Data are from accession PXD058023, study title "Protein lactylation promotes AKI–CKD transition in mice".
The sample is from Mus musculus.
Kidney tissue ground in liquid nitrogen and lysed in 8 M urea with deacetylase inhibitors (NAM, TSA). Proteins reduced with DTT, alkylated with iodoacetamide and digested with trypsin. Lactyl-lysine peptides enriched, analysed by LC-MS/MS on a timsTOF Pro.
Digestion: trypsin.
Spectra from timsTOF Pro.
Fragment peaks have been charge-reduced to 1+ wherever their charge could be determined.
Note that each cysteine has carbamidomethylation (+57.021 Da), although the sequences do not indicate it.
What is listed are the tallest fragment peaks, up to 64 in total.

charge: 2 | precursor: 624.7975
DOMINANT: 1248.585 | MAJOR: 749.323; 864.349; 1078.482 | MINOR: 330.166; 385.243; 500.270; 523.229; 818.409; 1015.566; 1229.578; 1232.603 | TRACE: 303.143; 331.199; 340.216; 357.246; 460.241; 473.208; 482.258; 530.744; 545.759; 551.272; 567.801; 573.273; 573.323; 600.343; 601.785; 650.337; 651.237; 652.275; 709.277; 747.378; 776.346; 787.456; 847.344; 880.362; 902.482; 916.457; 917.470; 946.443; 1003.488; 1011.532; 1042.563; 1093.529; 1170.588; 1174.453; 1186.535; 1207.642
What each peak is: 303.143: y2, 330.166: int K[hydroxyisobutyryl]D, 357.246: a3, 385.243: b3, 482.258: b4-18, 500.270: b4, 523.229: y4, 530.744: y8-18^2, 652.275: y5, 749.323: y6, 864.349: y7, 946.443: b8, 1078.482: y8, 1248.585: prec
Match: GIK[hydroxyisobutyryl]DPEGYFH
P(correct): 90%
PTMs: hydroxyisobutyrylation on K3
Molecular formula: C58H81N13O18
Calculated mass: 1247.5823 Da
Explained intensity: 80%